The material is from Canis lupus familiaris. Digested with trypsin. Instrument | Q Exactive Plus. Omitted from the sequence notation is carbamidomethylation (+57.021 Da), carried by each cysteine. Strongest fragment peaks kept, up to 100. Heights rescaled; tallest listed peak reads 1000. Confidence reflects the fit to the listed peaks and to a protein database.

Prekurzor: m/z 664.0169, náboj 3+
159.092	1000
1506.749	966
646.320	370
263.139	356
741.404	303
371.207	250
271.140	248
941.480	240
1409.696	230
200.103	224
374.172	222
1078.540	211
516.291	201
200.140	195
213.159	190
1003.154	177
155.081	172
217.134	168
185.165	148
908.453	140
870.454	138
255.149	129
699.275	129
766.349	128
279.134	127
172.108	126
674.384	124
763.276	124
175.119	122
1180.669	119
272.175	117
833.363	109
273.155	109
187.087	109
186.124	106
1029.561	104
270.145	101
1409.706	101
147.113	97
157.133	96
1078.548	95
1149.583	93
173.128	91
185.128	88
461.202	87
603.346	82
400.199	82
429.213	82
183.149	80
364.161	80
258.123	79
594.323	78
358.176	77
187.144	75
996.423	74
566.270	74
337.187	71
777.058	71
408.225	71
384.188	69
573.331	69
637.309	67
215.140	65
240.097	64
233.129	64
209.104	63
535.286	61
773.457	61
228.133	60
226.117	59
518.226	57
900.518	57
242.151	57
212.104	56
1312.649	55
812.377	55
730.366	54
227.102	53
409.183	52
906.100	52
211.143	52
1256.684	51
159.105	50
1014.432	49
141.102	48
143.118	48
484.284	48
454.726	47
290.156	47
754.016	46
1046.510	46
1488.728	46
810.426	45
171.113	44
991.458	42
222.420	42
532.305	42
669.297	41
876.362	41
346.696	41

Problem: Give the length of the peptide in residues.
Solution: Length: 17 residues.

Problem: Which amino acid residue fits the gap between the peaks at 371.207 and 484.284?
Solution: The gap equals 113.077 and corresponds to leucine or isoleucine (L/I), which has a residue mass of 113.084.

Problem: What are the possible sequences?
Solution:
1. LAWLPPYAHAEPQPPFR (0.99)

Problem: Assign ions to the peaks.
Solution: 175.119 -> y1 | 516.291 -> y4 | 741.404 -> y6 | 870.454 -> y7 | 941.480 -> y8 | 1078.540 -> y9 | 1149.583 -> y10 | 1312.649 -> y11 | 1409.696 -> y12 | 1506.749 -> y13 | 810.426 -> y14^2 | 185.128 -> b2 | 371.207 -> b3 | 484.284 -> b4 | 908.453 -> b16^2 | 1488.728 -> y13-18 | 157.133 -> a2 | 358.176 -> PPY internal | 409.183 -> AHAE internal | 429.213 -> PPYA internal | 566.270 -> PPYAH internal | 637.309 -> PPYAHA internal | 669.297 -> PYAHAE internal | 159.092 -> immonium W